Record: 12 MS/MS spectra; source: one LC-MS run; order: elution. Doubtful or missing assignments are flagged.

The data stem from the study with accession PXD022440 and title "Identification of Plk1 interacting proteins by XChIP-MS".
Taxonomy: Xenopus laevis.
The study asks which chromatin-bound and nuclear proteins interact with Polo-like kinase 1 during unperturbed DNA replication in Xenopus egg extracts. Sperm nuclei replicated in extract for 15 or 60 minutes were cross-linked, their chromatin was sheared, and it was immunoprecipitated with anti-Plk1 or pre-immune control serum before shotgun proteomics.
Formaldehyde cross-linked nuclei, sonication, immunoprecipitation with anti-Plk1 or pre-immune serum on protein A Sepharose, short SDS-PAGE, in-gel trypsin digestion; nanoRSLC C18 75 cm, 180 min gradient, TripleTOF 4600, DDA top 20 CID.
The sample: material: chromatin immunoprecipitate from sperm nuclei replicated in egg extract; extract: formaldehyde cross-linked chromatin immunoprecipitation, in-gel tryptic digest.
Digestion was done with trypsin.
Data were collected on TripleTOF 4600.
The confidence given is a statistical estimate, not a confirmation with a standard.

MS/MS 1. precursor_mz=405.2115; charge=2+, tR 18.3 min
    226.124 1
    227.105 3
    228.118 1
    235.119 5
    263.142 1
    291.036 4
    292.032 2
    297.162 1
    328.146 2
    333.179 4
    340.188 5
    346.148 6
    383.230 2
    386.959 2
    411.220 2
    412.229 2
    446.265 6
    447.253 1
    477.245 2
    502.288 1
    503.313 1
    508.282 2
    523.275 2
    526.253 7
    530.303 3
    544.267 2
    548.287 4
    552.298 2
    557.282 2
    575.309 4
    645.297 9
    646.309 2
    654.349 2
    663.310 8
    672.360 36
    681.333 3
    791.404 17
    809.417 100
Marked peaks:
333.179  y3 +ADK
446.265  y4 +L
575.309  y5 +E
672.360  y6 +P
235.119  b2 +HP
477.245  b4 +EL
548.287  b5 +A
663.310  b6 +D
654.349  y6-H2O
346.148  b3-H2O
645.297  b6-H2O
809.417  precursor
340.188  int PEL
526.253  int PELAD
Rank 1: HPELADK (0.95)
Molecular formula: C35H56N10O12
Intensity explained: 76%
Order taken from the database: none

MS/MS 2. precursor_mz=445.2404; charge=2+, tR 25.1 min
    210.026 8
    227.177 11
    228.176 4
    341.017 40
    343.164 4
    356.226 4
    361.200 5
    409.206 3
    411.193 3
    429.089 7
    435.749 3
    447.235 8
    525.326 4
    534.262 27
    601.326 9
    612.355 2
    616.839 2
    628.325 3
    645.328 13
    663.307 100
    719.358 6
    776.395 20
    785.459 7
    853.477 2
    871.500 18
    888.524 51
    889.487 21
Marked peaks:
447.235  y4
534.262  y5 +S
663.307  y6 +E
776.395  y7 +L
227.177  b2 +LL
Rank 1: LLESSGQR (0.85); or other (0.15)
Molecular formula: C36H64N12O14
Intensity explained: 43%
Order taken from the database: S5-R8

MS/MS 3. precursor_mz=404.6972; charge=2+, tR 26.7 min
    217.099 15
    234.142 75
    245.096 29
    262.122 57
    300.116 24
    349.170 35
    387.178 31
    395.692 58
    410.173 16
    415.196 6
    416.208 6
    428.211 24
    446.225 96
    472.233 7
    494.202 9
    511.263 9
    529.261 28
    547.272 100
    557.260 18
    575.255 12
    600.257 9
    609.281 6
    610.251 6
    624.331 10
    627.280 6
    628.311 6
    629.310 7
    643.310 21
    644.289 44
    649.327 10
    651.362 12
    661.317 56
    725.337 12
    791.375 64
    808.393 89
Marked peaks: nothing assigned
Rank 1: none found

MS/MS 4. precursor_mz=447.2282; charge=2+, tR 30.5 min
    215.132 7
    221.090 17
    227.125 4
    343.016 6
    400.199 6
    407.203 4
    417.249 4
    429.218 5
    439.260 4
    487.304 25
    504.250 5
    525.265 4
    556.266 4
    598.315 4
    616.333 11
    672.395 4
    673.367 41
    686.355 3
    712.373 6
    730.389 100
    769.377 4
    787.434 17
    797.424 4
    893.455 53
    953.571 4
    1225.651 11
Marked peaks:
487.304  y4
616.333  y5 +E
673.367  y6 +G
730.389  y7 +G
221.090  b2 +YG
712.373  y7-H2O
893.455  precursor
Rank 1: YGGEAQLR (0.90)
Molecular formula: C38H60N12O13
Intensity explained: 71%
Organism: Xenopus laevis
Order taken from the database: A5-R8

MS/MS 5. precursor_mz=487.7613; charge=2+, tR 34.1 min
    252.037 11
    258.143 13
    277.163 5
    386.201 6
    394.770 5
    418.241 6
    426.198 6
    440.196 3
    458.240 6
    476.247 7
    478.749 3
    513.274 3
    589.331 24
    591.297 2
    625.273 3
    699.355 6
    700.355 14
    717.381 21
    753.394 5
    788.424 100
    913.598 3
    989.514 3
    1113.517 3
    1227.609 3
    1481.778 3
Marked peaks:
589.331  y5
717.381  y6 +Q
788.424  y7 +A
258.143  b3 +SVA
386.201  b4 +Q
699.355  b7 +IEA
700.355  y6-NH3
478.749  precursor-H2O(2+)
Rank 1: SVAQIEAEK (0.60); or other (0.40)

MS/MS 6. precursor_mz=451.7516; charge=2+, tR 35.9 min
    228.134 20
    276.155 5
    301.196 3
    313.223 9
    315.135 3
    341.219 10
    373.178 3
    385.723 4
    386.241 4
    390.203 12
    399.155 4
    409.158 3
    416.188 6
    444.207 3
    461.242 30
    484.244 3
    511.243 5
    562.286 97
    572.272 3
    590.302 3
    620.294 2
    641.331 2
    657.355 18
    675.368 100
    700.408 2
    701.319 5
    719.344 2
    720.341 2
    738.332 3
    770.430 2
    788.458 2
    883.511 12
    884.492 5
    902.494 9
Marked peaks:
390.203  y3 +QDK
461.242  y4 +A
562.286  y5 +T
675.368  y6 +I
228.134  b2 +LN
341.219  b3 +I
373.178  y3-NH3
444.207  y4-NH3
657.355  y6-H2O
313.223  a3
902.494  precursor
Rank 1: LNITAQDK (0.80); or other (0.20)

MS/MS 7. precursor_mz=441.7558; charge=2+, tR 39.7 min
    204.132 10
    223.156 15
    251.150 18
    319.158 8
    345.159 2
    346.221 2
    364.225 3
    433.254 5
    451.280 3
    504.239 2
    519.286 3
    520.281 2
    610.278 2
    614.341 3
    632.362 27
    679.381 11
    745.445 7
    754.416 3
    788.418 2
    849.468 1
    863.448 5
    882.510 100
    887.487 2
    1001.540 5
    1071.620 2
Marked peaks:
204.132  y2 +GK
319.158  y3 +D
519.286  y5 +SI
632.362  y6 +I
745.445  y7 +I
251.150  b2 +HI
679.381  b6
614.341  y6-H2O
364.225  y7-H2O(2+)
346.221  b3-H2O
433.254  b4-H2O
223.156  a2
882.510  precursor
Rank 1: HIISIDGK (0.95)
Molecular formula: C39H67N11O12
Intensity explained: 87%
Organism: Xenopus laevis
Order taken from the database: S4-I5, G7-K8

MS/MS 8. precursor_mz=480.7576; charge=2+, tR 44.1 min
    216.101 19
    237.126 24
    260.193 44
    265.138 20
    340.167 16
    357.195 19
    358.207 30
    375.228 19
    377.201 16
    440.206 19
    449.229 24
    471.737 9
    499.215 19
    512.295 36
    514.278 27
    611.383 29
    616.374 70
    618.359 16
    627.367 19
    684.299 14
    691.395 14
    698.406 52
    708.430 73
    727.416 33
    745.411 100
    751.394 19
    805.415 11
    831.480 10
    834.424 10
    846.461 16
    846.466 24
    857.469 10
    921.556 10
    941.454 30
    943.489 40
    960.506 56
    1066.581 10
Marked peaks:
260.193  y2 +LK
375.228  y3 +D
616.374  y5 +LQ
745.411  y6 +E
846.461  y7 +T
216.101  b2 +NT
358.207  y3-NH3
727.416  y6-H2O
440.206  b4-H2O
684.299  b6-NH3
960.506  precursor
Rank 1: NTELQDLK (0.85); or other (0.15)
Molecular formula: C40H69N11O16
Intensity explained: 42%
Organism: Xenopus laevis
Order taken from the database: L4-Q5, L7-K8

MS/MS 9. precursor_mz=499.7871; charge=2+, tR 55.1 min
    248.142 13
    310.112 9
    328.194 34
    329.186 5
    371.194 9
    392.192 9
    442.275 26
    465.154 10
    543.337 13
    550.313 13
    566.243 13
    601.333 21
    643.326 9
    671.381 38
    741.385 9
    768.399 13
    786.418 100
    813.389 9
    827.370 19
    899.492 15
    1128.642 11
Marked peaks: nothing assigned
Rank 1: not identified

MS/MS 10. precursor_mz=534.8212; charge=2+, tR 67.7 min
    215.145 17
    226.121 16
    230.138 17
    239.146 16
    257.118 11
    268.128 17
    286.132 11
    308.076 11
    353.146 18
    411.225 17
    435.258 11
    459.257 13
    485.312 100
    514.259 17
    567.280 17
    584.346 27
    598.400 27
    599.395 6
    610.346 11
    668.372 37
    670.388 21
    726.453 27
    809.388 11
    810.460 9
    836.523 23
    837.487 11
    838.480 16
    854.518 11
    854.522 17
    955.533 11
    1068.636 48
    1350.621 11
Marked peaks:
485.312  y4
598.400  y5 +L
726.453  y6 +Q
854.518  y7 +Q
215.145  b2 +LT
584.346  b5 +QQL
837.487  y7-NH3
Rank 1: LTQQLPQIK (0.85); or other (0.15)
Molecular formula: C48H85N13O14
Intensity explained: 35%
Order taken from the database: L1-T2, P6-K9

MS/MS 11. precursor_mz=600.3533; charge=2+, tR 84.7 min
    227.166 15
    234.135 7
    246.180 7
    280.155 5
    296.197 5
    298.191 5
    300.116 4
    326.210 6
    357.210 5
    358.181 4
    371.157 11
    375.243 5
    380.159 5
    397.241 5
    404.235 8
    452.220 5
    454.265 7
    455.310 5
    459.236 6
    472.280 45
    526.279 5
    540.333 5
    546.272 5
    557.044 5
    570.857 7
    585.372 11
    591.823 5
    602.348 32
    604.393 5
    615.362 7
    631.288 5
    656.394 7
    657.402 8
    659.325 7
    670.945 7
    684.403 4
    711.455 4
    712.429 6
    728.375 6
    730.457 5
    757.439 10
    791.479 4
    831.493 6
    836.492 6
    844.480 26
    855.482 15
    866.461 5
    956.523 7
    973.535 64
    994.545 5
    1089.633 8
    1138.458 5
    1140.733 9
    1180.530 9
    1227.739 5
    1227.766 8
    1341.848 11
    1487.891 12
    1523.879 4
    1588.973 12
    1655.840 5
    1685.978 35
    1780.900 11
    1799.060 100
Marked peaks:
246.180  y2 +VK
472.280  y4 +PE
585.372  y5 +L
656.394  y6 +A
757.439  y7 +T
844.480  y8 +S
973.535  y9 +E
357.210  y3-H2O
454.265  y4-H2O
526.279  b5-H2O
591.823  precursor-NH3(2+)
Rank 1: LIESTALPEVK (0.98)
Molecular formula: C54H94N12O18
Intensity explained: 28%
Order taken from the database: P8-E9, V10-K11

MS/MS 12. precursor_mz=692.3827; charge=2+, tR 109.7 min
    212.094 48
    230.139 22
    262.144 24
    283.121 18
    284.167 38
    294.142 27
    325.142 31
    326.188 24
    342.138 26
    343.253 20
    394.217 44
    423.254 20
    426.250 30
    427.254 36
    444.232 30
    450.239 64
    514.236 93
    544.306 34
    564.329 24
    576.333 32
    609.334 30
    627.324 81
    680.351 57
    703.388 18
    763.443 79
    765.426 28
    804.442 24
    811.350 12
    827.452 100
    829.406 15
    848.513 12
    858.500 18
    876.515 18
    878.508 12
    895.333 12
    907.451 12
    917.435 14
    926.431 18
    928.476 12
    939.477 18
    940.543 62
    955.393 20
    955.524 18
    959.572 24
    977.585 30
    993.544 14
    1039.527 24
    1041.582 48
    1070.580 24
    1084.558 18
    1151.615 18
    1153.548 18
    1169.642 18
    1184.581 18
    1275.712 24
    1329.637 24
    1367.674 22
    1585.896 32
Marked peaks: nothing assigned
Rank 1: unidentified